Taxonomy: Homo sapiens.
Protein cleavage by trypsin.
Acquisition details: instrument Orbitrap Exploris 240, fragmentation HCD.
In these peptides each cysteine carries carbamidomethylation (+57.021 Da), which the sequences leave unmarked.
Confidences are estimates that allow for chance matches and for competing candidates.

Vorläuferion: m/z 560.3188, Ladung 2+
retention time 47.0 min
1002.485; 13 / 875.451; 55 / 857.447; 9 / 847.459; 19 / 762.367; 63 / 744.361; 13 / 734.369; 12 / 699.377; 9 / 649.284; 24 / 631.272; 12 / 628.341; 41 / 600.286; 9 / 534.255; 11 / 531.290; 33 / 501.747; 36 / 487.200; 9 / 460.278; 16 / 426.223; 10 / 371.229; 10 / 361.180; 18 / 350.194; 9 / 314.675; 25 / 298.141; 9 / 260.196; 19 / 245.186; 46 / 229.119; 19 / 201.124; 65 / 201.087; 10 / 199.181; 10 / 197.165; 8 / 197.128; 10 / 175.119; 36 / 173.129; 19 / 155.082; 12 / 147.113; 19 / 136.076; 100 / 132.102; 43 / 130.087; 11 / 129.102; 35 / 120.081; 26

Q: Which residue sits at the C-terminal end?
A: L/I, leucine or isoleucine.

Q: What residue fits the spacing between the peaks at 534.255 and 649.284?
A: The spacing comes out at 115.029. That corresponds to aspartate (D), residue mass 115.027.

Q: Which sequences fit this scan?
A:
1) KFEEDLLLL - 99%

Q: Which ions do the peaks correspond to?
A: 120.08 is Imm-F, 132.10 is y1, 245.19 is y2, 534.26 is b4, 631.27 is b5-H2O, 649.28 is b5, 734.37 is a6, 744.36 is b6-H2O, 762.37 is b6, 847.46 is a7, 857.45 is b7-H2O, 875.45 is b7